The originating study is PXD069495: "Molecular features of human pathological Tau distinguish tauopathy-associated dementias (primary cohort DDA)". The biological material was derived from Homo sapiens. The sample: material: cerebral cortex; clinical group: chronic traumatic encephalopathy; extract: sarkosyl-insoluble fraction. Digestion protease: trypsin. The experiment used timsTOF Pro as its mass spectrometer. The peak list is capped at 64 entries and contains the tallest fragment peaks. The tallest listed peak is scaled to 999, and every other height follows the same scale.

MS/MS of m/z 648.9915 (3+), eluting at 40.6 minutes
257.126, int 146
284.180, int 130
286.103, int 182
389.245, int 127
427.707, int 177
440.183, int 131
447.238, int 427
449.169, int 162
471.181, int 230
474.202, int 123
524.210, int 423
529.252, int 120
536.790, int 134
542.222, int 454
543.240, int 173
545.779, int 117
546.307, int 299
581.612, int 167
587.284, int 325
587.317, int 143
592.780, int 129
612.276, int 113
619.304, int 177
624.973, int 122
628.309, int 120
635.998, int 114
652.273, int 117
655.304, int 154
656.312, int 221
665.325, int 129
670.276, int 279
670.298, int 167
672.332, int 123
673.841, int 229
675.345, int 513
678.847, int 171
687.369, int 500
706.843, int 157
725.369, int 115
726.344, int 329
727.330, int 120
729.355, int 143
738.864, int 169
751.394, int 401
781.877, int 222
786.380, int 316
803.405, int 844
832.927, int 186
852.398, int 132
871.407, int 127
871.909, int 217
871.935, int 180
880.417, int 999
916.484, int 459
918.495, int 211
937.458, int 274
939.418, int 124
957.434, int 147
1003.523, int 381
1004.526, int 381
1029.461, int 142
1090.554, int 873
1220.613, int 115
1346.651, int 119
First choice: no peptide assigned
Observed mass: 1943.953 Da